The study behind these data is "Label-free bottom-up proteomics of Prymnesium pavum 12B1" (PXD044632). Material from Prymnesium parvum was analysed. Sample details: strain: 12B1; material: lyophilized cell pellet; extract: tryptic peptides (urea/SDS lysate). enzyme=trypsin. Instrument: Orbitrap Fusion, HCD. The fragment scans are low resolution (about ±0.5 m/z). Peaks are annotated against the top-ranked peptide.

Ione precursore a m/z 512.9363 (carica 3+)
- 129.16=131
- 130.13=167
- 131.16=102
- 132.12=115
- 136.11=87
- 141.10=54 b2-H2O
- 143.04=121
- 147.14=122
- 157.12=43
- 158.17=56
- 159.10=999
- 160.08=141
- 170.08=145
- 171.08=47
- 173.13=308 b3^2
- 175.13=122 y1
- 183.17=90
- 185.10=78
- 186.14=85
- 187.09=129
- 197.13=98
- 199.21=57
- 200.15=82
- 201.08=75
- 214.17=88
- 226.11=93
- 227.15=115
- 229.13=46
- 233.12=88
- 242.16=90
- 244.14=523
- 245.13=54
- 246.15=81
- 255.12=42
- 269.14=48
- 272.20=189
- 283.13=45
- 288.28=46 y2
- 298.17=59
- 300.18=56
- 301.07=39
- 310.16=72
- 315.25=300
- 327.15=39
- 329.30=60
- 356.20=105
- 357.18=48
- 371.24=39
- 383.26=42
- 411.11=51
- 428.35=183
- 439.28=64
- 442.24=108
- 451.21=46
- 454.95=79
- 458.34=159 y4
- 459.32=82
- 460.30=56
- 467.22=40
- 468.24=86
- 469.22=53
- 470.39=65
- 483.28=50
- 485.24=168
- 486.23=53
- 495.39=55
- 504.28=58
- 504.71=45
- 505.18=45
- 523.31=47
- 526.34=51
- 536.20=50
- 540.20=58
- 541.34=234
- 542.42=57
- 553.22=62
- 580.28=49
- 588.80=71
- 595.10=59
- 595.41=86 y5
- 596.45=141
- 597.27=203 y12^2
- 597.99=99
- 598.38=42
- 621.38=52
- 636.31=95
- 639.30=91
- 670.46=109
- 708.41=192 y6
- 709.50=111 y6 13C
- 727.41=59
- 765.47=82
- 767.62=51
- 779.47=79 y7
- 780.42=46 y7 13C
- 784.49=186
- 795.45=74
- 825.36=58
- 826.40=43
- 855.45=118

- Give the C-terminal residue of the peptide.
  Arginine (R).

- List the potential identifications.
  ASWGGANNALHGLLR (prob. 0.99)

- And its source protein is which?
  HECT-type E3 ubiquitin transferase (AB1Y20_001964, A0AB34J6L7), residues 59 to 73.

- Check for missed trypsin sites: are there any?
  There are none.